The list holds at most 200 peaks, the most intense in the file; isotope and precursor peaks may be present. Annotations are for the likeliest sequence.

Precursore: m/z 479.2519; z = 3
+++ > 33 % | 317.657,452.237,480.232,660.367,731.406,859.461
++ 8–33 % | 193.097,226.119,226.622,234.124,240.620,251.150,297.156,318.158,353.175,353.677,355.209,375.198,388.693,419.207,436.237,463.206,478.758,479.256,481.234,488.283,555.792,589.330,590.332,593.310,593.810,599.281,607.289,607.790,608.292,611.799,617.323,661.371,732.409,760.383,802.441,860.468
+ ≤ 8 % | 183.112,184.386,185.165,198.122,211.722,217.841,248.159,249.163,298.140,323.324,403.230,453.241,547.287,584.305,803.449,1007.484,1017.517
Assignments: 375.198 [y3 +AER]; 488.283 [y4 +L]; 589.330 [y5 +T]; 660.367 [y6 +A]; 731.406 [y7 +A]; 802.441 [y8 +A]; 859.461 [y9 +G]; 547.287 [y11^2 +HP]; 240.620 [b4^2]; 317.657 [b6^2 +PG]; 353.175 [b7^2 +A]; 388.693 [b8^2 +A]; 463.206 [b4-NH3]; 226.119 [internal-PGA]; 297.156 [internal-PGAA]; 318.158 [b6^2 13C]; 353.677 [b7^2 13C]; 590.332 [y5 13C]; 661.371 [y6 13C]; 732.409 [y7 13C]; 803.449 [y8 13C]; 860.468 [y9 13C]
Suggested sequence: REGHPGAAATLAER (prob. 0.99)
Monoisotopic mass: 1434.7328 Da; Precursor error: +0.8 ppm; Share of listed intensity explained: 43%; Cleavages seen: 9 of 13; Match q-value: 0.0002; From protein: UDP-N-acetylglucosamine--N-acetylmuramyl-(pentapeptide) pyrophosphoryl-undecaprenol N-acetylglucosamine transferase (murG, Q8KGD4); Location: 344-357; Taxon: Chlorobaculum tepidum; Precursor neutral mass: 1434.734 Da

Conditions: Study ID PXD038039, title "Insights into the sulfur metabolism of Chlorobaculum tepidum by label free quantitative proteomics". In terms of species, the sample is from Chlorobaculum tepidum TLS. The peptides result from digestion with trypsin. The peptide ions were fragmented by HCD.